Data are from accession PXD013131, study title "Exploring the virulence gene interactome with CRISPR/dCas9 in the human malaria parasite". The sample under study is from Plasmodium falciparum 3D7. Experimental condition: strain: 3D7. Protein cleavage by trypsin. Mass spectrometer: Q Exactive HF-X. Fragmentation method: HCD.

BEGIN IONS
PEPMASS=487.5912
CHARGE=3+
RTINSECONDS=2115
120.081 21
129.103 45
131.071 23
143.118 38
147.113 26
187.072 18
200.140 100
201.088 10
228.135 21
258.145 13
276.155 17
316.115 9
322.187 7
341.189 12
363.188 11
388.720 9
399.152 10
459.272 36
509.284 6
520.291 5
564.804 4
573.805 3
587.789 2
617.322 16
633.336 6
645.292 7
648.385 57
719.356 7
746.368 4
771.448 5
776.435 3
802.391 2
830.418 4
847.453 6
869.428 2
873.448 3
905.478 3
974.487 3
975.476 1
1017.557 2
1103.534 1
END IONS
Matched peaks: {"y1-H2O+": 129.10, "y1+": 147.11, "internal EG": 187.07, "a2+": 200.14, "b2+": 228.14, "y2-H2O+": 258.15, "y2+": 276.16, "y3+": 363.19, "y9++": 509.28, "y10-H2O++": 564.80, "y10++": 573.81, "y11++": 617.32, "y6+": 719.36, "y7+": 847.45, "y9+": 1017.56}
Match: NLSEGIKNEISEK
Conf.: confident, 99%
Alternative assignments: none close
Mass error: -0.0 ppm
Bond coverage: 8 of 12
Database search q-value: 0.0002
Protein match: 26S protease regulatory subunit 8, putative (PF3D7_1248900, Q8I4U5)
Species: Plasmodium falciparum